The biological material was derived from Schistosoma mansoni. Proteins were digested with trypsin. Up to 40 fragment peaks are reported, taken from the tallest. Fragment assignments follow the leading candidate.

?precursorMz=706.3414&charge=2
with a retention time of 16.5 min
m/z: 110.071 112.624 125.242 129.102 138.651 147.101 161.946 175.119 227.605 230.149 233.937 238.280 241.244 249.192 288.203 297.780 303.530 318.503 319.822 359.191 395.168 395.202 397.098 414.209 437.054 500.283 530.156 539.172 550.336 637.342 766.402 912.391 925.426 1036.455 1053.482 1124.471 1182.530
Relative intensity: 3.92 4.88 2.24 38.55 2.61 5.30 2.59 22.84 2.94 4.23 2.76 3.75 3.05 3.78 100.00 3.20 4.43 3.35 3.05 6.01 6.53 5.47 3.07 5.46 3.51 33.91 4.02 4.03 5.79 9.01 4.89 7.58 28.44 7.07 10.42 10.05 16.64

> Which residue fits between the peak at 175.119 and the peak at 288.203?
The gap amounts to 113.084; the matching residue is leucine or isoleucine (L/I) at residue mass 113.084.

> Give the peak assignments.
110.07 (imm(H)) | 175.12 (y1) | 230.15 (b2) | 288.20 (y2) | 359.19 (b3) | 500.28 (y4) | 637.34 (y5) | 912.39 (b7) | 925.43 (y7) | 1036.46 (y8-NH3) | 1053.48 (y8) | 1124.47 (b9) | 1182.53 (y9)

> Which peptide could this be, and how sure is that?
TKEQC(cam)QHPDLR, confident, 99%

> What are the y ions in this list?
y1, y2, y4, y5, y7, y8 and y9.

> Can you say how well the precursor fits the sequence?
The computed m/z is 706.3410; the error is therefore +0.6 ppm.

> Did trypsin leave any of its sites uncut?
Number missed: 1, directly after K2.

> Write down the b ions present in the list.
b2, b3, b7 and b9.